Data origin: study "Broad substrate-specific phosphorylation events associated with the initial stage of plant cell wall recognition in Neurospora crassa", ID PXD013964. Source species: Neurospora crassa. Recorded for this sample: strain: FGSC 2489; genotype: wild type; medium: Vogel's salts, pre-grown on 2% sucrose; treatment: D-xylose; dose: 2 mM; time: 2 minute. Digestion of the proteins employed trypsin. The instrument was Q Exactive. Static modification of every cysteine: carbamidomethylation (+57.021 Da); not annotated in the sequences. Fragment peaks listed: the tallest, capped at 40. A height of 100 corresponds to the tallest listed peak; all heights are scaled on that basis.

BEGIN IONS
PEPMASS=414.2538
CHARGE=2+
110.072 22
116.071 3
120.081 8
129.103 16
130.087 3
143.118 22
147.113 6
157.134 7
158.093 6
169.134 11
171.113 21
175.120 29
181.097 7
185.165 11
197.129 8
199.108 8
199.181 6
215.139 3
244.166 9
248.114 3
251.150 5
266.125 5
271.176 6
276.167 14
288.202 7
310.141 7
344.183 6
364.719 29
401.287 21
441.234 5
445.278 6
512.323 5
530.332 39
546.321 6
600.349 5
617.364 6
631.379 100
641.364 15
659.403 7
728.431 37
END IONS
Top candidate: VPTELLR [very high, 99%]
Modifications: none
Chemical formula: C37H66N10O11
Precursor mass error: +2.2 ppm
Bonds covered: 6 of 6
From protein: Methylenetetrahydrofolate dehydrogenase [NAD(+)] (NCU00963, V5IRP0)
Position in protein: 263-269
Taxon: Neurospora crassa
Order not fixed by the main ion series: none
Ion assignments: 631.379 (y_5); 530.332 (y_4); 728.431 (y_6); 175.120 (y_1); 364.719 (y_6(2+)); 171.113 (internal PT-28); 401.287 (y_3); 169.134 (a_2); 199.108 (internal PT); 197.129 (b_2); 288.202 (y_2); 181.097 (internal PT-18); 158.093 (y_1-17); 271.176 (y_2-17); 344.183 (internal TEL); 441.234 (internal PTEL); 512.323 (y_4-18)